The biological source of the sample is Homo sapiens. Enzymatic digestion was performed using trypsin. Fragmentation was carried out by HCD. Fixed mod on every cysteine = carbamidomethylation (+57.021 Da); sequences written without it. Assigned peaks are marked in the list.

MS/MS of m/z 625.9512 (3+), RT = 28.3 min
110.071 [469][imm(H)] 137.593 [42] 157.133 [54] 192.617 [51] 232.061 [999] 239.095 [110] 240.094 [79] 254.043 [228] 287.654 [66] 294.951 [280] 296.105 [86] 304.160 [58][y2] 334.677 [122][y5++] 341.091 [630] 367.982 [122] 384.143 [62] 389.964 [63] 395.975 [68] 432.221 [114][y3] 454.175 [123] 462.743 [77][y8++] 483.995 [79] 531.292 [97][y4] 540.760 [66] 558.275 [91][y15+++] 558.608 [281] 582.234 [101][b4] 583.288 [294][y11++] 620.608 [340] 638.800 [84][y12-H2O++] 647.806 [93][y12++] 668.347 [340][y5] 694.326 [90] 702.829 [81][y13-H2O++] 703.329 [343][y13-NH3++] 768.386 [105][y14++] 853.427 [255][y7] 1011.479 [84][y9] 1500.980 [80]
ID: [+43.0058]-CHLQEGPSAGQHVQER (90%)
Elemental formula: C75H118N28O27S | Species: Homo sapiens | Order not shown by the fragments: L3-Q4, G6-P7, G10-Q11, E15-R16